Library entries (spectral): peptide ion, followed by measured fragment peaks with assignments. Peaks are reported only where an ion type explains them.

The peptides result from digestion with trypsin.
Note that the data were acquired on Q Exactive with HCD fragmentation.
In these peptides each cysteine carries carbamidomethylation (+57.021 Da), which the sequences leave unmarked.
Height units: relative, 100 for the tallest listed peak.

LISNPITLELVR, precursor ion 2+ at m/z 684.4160
102.055 11 imm(E)
175.119 35 y1+
199.180 100 a2+
227.175 50 b2+
296.196 9 b3-H2O+
314.207 8 b3+
470.795 40 y8++
516.316 10 y4+
629.400 12 y5+
730.446 35 y6+
843.536 10 y7+
940.584 89 y8+
1054.623 14 y9+
1141.656 66 y10+
Confidence in the match: near certain

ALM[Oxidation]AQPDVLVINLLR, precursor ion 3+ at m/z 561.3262
157.133 20 a2+
175.118 20 y1+
185.128 12 b2+
185.164 29 int. VL-CO
200.102 10 int. AQ
213.086 20 int. PD
213.159 14 int. VL
228.135 16 int. IN
288.202 10 y2+
328.184 9 int. DVL
332.162 17 b3+
347.136 11 int. M[Oxidation]AQ
401.288 8 y3+
403.200 12 b4+
515.331 48 y4+
531.258 39 b5+
628.412 100 y5+
727.481 76 y6+
840.566 33 y7+
842.411 54 b8+
955.488 18 b9+
Confidence in the match: near certain

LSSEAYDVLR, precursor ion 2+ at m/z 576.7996
84.045 5 imm(E-H2O)
86.097 100 imm(L/I)
102.055 6 imm(E)
136.076 48 imm(Y)
147.076 2 int. SS-CO
157.061 2 int. SS-H2O
173.128 37 a2+
175.071 4 int. SS
175.119 14 y1+
183.112 7 b2-H2O+
185.164 5 int. VL-CO
189.087 9 int. SE-CO
199.071 5 int. SE-H2O
201.123 26 b2+
207.113 4 int. AY-CO
213.159 2 int. VL
217.082 18 int. SE
235.107 4 int. AY
270.110 8 int. SEA-H2O
270.144 10 b3-H2O+
286.103 4 int. SSE-H2O
288.119 7 int. SEA
288.202 9 y2+
304.112 2 int. SSE
350.134 8 int. AYD
387.270 12 y3+
399.187 2 b4-H2O+
467.737 10 y8-H2O++
502.298 17 y4+
665.362 41 y5+
736.397 55 y6+
847.427 4 y7-H2O+
865.441 22 y7+
952.470 64 y8+
1021.490 5 y9-H2O+
1039.504 35 y9+
Confidence in the match: near certain